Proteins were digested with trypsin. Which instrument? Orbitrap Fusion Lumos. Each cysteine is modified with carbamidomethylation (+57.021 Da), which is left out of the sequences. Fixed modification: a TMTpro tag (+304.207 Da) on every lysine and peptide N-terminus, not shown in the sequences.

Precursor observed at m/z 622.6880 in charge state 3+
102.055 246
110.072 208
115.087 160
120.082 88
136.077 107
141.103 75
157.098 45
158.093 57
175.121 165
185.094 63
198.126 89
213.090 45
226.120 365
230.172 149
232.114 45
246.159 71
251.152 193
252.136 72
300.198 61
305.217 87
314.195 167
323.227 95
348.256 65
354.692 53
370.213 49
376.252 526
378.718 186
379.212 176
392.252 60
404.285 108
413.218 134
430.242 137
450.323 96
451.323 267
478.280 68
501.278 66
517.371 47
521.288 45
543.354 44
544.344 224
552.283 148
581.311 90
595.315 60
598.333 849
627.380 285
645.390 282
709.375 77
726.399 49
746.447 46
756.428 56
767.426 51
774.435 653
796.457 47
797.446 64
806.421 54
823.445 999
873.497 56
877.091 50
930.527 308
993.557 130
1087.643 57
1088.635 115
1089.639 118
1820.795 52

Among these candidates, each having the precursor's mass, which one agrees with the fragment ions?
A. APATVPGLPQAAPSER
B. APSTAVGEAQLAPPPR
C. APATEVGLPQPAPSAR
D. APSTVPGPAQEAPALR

C, peptide APATEVGLPQPAPSAR. Match counts for b and y ions: 4 for A, 2 for B, 14 for C and 2 for D.

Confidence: 99%
Peak assignments: 102.055 is imm E | 157.098 is internal-VG | 158.093 is y1-NH3 | 175.121 is y1 | 185.094 is internal-PS | 198.126 is internal-PQ-CO | 226.120 is internal-PQ | 246.159 is y2 | 305.217 is intact tag | 348.256 is a1 | 354.692 is y7-H2O++ | 376.252 is b1 | 413.218 is y4-NH3 | 430.242 is y4 | 501.278 is y5 | 544.344 is b3 | 581.311 is y6-NH3 | 598.333 is y6 | 627.380 is b4-H2O | 645.390 is b4 | 709.375 is y7-NH3 | 726.399 is y7 | 756.428 is b5-H2O | 774.435 is b5 | 806.421 is y8-NH3 | 823.445 is y8 | 873.497 is b6 | 930.527 is b7 | 993.557 is y10